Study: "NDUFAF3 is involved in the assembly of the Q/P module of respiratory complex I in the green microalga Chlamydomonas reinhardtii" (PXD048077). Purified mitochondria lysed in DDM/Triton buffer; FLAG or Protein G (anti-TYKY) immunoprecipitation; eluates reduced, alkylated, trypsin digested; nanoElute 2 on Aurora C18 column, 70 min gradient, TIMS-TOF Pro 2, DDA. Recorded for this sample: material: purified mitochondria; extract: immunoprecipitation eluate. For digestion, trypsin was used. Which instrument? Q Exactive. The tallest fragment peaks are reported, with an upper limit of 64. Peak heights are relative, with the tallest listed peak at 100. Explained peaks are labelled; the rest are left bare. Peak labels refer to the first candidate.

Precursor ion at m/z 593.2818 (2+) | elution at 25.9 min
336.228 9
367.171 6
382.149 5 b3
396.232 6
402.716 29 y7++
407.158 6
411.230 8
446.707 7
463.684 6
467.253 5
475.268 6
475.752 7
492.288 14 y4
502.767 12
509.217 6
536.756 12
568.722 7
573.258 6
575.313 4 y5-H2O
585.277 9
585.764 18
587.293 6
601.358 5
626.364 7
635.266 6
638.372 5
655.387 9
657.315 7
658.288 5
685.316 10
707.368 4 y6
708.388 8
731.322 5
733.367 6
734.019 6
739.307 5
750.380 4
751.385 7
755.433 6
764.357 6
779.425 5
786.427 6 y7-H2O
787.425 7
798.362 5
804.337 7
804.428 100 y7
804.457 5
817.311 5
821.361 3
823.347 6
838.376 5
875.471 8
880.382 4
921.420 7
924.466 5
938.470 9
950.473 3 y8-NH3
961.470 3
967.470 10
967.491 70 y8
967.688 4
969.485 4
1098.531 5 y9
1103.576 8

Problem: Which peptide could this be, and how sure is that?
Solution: SMYPNTPTFK
Reliability: firm, 99%

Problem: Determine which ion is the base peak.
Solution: The ion y7 accounts for m/z 804.428: the last 7 residues (PNTPTFK), charge 1+.

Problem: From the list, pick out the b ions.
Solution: b3.

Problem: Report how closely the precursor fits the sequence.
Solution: Using the theoretical m/z of 593.2841, one obtains an error of -3.8 ppm.